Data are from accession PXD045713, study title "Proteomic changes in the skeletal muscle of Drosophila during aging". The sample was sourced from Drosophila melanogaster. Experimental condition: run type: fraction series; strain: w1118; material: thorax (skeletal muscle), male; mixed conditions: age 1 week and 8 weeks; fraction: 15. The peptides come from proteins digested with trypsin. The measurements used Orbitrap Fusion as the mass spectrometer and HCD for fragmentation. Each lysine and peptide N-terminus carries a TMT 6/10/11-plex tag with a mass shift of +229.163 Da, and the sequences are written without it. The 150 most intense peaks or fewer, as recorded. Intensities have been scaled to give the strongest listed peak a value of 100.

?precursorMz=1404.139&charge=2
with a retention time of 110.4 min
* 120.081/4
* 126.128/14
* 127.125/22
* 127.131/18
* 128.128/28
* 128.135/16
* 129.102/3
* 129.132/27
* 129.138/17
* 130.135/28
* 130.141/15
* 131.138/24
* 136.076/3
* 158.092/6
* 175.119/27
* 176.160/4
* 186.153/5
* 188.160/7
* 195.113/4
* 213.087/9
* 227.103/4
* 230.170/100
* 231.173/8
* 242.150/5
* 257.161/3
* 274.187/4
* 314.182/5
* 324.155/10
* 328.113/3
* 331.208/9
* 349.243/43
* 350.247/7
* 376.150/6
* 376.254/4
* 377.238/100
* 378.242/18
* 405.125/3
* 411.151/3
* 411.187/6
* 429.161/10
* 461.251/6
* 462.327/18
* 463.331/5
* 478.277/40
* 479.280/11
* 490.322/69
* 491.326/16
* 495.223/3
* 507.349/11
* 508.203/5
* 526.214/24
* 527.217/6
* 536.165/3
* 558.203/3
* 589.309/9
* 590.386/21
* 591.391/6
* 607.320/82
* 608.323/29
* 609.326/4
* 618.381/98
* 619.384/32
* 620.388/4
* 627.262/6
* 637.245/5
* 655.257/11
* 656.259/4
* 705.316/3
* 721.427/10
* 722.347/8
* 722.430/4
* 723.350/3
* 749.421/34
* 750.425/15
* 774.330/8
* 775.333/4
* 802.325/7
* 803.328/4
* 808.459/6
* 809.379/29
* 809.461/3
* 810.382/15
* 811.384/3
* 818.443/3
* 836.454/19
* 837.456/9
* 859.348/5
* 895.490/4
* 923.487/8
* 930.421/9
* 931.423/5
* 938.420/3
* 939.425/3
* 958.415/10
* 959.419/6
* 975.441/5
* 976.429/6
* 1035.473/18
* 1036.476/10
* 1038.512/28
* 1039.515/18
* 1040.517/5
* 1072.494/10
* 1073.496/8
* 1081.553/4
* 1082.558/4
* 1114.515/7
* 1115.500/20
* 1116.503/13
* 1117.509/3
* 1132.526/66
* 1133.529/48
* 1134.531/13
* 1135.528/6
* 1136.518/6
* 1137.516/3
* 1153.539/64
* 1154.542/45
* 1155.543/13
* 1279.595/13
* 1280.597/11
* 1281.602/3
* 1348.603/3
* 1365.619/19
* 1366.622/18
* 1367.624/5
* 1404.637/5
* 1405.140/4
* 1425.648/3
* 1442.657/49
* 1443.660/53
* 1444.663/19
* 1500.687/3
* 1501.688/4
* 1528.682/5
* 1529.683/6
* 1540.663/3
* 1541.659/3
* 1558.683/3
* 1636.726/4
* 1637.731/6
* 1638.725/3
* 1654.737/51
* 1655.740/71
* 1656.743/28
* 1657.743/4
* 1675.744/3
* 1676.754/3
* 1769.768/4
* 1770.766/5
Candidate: FLQMSSDDPDYFPPESDEFGVR
Certainty: confident, 99%
Theoretical neutral mass: 2806.2635 Da; Intensity explained: 93%; Precursor neutral mass: 2806.263 Da; Residues whose order the peaks leave open: P9-D10
Matched peaks: 120.081 F immonium, 126.128 reporter, 127.125 reporter, 127.131 reporter, 128.128 reporter, 128.135 reporter, 129.132 reporter, 129.138 reporter, 130.135 reporter, 130.141 reporter, 131.138 reporter, 136.076 Y immonium, 158.092 y1-NH3, 175.119 y1, 195.113 int PP, 213.087 int DP, 227.103 int PE, 230.170 cleaved tag, 231.173 cleaved tag 13C, 242.150 int LQ, 257.161 y2-NH3, 274.187 y2, 314.182 y3-NH3, 324.155 int PPE, 328.113 int DDP, 331.208 y3, 349.243 a1, 350.247 a1 13C, 376.150 int PDY, 377.238 b1, 378.242 b1 13C, 405.125 int SSDD, 411.187 int PPES, 429.161 int PESD, 461.251 y4-NH3, 462.327 a2, 463.331 a2 13C, 478.277 y4, 479.280 y4 13C, 490.322 b2, 491.326 b2 13C, 526.214 int PPESD, 527.217 int PPESD 13C, 558.203 int PESDE, 589.309 y5-H2O, 590.386 a3, 591.391 a3 13C, 607.320 y5, 608.323 y5 13C, 609.326 y5 13C2, 618.381 b3, 619.384 b3 13C, 620.388 b3 13C2, 655.257 int PPESDE, 656.259 int PPESDE 13C, 705.316 y6-NH3, 721.427 a4, 722.347 y6, 722.430 a4 13C, 723.350 y6 13C, 749.421 b4, 750.425 b4 13C, 808.459 a5, 809.379 y7, 809.461 a5 13C, 810.382 y7 13C, 811.384 y7 13C2, 818.443 b5-H2O, 836.454 b5, 837.456 b5 13C, 895.490 a6, 923.487 b6, 938.420 y8, 939.425 y8 13C, 1035.473 y9, 1036.476 y9 13C, 1038.512 b7, 1039.515 b7 13C, 1040.517 b7 13C2, 1114.515 y10-H2O, 1115.500 y10-NH3, 1116.503 y10-NH3 13C, 1117.509 y10-NH3 13C2, 1132.526 y10, 1133.529 y10 13C, 1134.531 y10 13C2, 1135.528 y10 13C3, 1136.518 b8-NH3, 1137.516 b8-NH3 13C, 1153.539 b8, 1154.542 b8 13C, 1155.543 b8 13C2, 1279.595 y11, 1280.597 y11 13C, 1281.602 y11 13C2, 1348.603 b10-NH3, 1365.619 b10, 1366.622 b10 13C, 1367.624 b10 13C2, 1442.657 y12, 1443.660 y12 13C, 1444.663 y12 13C2, 1500.687 a11, 1501.688 a11 13C, 1528.682 b11, 1529.683 b11 13C, 1540.663 y13-NH3, 1541.659 y13-NH3 13C, 1636.726 y14-H2O, 1637.731 y14-H2O 13C, 1638.725 y14-H2O 13C2, 1654.737 y14, 1655.740 y14 13C, 1656.743 y14 13C2, 1657.743 y14 13C3, 1675.744 b12, 1676.754 b12 13C, 1769.768 y15, 1770.766 y15 13C